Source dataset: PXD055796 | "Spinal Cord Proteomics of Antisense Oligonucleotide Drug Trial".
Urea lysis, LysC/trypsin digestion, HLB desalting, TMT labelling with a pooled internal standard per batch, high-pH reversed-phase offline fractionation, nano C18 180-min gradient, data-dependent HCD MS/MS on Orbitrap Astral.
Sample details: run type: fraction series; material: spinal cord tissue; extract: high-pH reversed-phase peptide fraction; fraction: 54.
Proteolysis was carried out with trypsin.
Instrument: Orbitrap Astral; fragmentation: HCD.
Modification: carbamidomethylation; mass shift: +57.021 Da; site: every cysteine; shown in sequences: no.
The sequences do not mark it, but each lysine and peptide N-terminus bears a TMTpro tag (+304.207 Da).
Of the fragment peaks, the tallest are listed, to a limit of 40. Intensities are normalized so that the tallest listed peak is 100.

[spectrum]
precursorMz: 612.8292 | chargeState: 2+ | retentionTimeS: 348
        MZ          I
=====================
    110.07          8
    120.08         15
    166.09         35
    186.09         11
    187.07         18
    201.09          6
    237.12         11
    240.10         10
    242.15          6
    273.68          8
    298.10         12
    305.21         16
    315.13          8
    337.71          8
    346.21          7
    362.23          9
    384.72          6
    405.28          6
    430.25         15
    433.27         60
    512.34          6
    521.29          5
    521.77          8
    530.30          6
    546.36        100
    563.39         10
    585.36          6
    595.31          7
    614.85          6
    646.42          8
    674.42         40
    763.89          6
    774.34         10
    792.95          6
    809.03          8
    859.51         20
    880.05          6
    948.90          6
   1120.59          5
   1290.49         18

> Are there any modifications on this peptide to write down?
No reportable modification.

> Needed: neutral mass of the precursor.
1223.644 Da; that is (m/z − 1.00728) times 2.

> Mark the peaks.
166.09 -> y1 +F; 237.12 -> y2 +A; 362.23 -> b1 +G; 433.27 -> b2 +A; 546.36 -> b3 +L; 674.42 -> b4 +Q; 859.51 -> b6 +QG; 405.28 -> a2; 646.42 -> a4; 186.09 -> QG internal; 187.07 -> GE internal; 201.09 -> EA internal; 242.15 -> LQ internal; 315.13 -> QGE internal; 120.08 -> F immonium; 305.21 -> whole tag

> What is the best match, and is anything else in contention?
{"GALQQGEAF": "almost certain"}